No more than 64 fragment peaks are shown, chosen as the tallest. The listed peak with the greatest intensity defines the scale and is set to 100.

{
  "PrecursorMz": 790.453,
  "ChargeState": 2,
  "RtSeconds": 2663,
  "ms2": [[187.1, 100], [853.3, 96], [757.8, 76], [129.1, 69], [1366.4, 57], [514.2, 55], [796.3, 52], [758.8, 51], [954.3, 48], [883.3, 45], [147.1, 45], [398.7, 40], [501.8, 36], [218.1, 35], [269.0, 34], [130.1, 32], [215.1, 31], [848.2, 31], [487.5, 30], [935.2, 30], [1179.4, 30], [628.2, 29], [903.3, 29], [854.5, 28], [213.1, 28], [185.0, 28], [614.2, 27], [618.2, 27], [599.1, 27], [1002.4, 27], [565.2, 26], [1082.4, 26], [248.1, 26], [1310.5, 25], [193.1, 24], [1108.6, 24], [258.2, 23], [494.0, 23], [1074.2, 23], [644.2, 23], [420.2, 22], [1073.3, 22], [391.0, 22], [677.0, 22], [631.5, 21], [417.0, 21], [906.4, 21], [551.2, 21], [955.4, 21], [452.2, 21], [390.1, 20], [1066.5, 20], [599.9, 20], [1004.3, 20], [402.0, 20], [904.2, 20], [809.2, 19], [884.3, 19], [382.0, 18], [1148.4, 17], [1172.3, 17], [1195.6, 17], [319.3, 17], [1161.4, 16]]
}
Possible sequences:
#1 RMIIPNQPPLTATK: 0.99
Elemental formula: C70H122N20O19S
Theoretical neutral mass: 1578.8916 Da
Intensity explained: 19%
Bonds covered: 7 of 13
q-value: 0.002
Order not fixed by the main ion series: R1-I3, P5-Q7, P8-L10
What each peak is: b7 853.3 | a1 129.1 | b4 514.2 | y1 147.1 | y11 1179.4 | y2 248.1 | y4 420.2 | y10 1066.5 | y3 319.3

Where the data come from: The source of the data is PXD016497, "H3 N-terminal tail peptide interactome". The analysed material came from Xenopus laevis. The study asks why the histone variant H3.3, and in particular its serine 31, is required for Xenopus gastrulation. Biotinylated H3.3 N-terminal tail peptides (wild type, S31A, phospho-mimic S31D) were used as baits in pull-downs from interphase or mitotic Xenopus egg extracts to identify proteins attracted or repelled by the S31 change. Recorded for this sample: material: egg extract; extract: biotinylated H3.3 N-terminal tail peptide pull-down, streptavidin beads. For digestion, trypsin was used. MS/MS on Orbitrap Fusion, fragmentation by HCD. The fragment scans are low resolution (about ±0.5 m/z).